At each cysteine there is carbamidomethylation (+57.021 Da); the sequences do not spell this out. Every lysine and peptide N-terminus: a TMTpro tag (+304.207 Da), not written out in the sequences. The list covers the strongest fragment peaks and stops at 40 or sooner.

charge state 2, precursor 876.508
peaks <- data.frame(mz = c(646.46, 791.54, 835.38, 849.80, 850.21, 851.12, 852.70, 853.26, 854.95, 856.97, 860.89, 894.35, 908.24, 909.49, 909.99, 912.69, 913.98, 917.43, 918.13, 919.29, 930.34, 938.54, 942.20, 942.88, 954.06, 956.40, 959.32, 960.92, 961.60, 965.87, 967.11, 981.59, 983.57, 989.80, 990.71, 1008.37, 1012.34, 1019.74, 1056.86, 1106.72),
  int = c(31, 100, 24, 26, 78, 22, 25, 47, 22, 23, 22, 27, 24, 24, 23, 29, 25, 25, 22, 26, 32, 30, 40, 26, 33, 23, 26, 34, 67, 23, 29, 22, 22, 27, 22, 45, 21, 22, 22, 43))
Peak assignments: none made
First choice: not identified
Neutral mass: 1751.001 Da

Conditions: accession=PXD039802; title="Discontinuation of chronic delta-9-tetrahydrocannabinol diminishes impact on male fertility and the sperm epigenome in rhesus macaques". The biological source of the sample is Macaca mulatta. Sample conditions: run type: fraction series; material: seminal fluid; mixed conditions: pre-THC, moderate THC, heavy THC and post-discontinuation samples plus pooled reference. enzyme=trypsin. Run on Orbitrap Fusion. Fragments were measured at unit resolution, so match them within 0.5 m/z.